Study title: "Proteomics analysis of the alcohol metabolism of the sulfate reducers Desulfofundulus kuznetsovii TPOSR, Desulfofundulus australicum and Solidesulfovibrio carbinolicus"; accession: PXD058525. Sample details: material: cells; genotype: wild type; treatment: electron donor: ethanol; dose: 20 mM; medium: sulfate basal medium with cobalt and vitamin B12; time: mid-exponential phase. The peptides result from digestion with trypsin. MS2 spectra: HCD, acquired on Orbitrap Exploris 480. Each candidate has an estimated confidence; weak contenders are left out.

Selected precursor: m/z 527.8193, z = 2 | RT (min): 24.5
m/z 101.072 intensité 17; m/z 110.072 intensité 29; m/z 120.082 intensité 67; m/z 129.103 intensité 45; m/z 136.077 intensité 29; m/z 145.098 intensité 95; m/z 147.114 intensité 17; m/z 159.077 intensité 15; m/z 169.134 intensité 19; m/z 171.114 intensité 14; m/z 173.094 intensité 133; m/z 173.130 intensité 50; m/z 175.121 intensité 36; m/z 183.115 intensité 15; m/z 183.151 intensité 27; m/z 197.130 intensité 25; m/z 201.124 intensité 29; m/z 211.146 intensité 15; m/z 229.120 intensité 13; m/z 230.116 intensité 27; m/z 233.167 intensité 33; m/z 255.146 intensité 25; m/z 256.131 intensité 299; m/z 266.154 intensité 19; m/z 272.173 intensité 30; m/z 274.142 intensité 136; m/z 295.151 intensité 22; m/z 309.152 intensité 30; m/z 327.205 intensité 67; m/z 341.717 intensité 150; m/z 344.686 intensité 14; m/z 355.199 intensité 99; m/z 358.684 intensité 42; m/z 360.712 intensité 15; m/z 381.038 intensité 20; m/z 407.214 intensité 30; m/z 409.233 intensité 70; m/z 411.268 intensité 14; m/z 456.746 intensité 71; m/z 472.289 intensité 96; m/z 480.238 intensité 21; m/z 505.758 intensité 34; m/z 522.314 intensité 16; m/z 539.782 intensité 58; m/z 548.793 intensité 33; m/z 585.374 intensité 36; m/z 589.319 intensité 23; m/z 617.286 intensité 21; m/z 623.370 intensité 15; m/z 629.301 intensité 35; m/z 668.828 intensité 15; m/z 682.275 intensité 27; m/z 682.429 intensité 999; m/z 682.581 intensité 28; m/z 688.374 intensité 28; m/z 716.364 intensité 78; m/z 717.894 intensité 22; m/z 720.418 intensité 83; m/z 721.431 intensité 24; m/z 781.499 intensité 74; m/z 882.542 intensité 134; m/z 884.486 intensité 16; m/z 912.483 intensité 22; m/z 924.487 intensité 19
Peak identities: 175.121 (y(1) +R), 272.173 (y(2) +P), 472.289 (y(4) +SL), 585.374 (y(5) +I), 682.429 (y(6) +P), 341.717 (y(6)++), 781.499 (y(7) +V), 882.542 (y(8) +T), 173.094 (b(2) +TA), 274.142 (b(3) +T), 255.146 (y(2)-NH3), 256.131 (b(3)-H2O), 355.199 (b(4)-H2O), 145.098 (a(2)), 169.134 (int. VP-CO), 173.130 (int. TV-CO), 183.115 (int. TV-H2O), 183.151 (int. PI-CO), 197.130 (int. VP), 201.124 (int. TV), 211.146 (int. PI)
Peptide call: TATVPISLPR
Certainty: 99%
Other possibilities: nothing close
Chemical formula: C47H83N13O14
Error: +5.5 ppm
Share of listed intensity explained: 65%
From protein: Glycosyl transferase (C3Y92_12090, A0A4P6HPB0)
Position in protein: 517-526
Precursor neutral mass: 1053.624 Da
Order not fixed by the main ion series: T1-A2, S7-L8